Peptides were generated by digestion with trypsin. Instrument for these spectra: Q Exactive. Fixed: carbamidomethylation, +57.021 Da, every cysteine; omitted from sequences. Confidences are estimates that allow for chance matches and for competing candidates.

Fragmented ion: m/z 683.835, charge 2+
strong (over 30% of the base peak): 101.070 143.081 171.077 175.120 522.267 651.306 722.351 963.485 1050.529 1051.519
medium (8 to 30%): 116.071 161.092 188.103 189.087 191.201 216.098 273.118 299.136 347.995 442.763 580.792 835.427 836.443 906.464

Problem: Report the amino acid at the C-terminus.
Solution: R = arginine.

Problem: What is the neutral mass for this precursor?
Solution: 1365.655 Da, i.e. (m/z − 1.00728) × 2.

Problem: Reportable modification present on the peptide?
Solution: No, none to report.

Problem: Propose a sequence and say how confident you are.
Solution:
  STQSGALAEAFER (0.99)

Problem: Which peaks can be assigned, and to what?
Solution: y1 +R (175.120), y4 +AFE (522.267), y5 +E (651.306), y6 +A (722.351), y7 +L (835.427), y8 +A (906.464), y9 +G (963.485), y10 +S (1050.529), b2 +ST (189.087), y11-H2O²⁺ (580.792), b2-H2O (171.077), b3-H2O (299.136), a2 (161.092), int QS-CO (188.103), int QS (216.098), int QSG (273.118), Imm-Q (101.070)

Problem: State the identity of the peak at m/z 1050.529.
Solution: Peak m/z 1050.529 -> y10: the last 10 residues (SGALAEAFER), charge 1+.

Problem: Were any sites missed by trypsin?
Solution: Count: 0.

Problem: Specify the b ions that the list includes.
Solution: b2.

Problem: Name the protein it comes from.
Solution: MotA/TolQ/ExbB proton channel domain-containing protein (HMPREF9195_01540, A0AA87NQA0, Treponema medium), residues 93 to 105.